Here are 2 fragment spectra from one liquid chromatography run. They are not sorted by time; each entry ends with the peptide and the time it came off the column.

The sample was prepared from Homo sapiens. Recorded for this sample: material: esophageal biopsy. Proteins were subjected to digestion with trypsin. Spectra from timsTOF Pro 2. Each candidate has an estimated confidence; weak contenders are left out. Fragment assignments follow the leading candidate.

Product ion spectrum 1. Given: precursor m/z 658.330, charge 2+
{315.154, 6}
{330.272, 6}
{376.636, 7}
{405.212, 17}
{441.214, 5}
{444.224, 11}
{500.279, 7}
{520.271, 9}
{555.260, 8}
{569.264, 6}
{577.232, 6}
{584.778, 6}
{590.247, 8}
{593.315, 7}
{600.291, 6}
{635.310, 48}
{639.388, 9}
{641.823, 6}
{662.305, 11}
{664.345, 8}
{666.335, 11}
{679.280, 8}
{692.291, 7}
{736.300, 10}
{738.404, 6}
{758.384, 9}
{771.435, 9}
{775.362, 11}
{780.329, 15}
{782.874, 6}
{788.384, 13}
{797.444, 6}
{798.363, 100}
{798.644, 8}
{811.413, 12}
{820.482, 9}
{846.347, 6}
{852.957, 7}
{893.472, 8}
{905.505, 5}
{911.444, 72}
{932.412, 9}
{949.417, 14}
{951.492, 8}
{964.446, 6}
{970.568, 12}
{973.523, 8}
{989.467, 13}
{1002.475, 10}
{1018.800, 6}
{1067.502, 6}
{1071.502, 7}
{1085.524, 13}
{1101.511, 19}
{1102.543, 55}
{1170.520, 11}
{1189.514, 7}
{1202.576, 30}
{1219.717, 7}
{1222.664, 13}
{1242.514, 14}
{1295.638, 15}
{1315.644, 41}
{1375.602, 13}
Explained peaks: 520.271 y_5, 635.310 y_6, 798.363 y_7, 911.444 y_8, 1101.511 y_9, 1202.576 y_10, 405.212 b_3, 500.279 b_4-H2O, 1315.644 precursor
Top candidate: ITW(kyn)LYDNTTGK
ID confidence: strong
Retention time: 61.8 min

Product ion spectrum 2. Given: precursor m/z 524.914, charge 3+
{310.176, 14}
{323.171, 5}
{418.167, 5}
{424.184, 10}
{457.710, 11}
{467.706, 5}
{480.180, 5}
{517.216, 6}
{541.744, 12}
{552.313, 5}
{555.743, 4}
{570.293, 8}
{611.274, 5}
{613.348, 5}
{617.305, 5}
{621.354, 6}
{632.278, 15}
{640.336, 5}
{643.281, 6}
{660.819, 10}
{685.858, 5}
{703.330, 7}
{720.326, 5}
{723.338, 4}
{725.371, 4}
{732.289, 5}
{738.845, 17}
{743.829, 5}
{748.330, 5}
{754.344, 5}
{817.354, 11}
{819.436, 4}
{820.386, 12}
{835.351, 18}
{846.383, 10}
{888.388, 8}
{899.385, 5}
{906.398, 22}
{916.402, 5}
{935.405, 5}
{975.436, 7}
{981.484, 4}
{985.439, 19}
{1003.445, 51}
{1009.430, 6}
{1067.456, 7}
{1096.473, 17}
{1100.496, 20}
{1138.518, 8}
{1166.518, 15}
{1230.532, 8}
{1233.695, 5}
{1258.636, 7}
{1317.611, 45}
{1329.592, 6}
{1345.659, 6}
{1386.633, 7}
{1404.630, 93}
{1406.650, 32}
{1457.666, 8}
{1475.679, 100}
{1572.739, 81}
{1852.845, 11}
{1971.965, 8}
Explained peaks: 310.176 y_2, 570.293 y_4, 820.386 y_6, 935.405 y_7, 1317.611 y_10, 1404.630 y_11, 1475.679 y_12, 916.402 b_8, 1003.445 b_9, 1100.496 b_10, 632.278 b_11++, 1386.633 y_11-H2O, 1457.666 y_12-H2O, 899.385 b_8-NH3, 985.439 b_9-H2O, 541.744 b_10-H2O++, 424.184 internal-PYY
Top candidate: PASPERDYSPYYK
ID confidence: very strong
Retention time: 36.7 min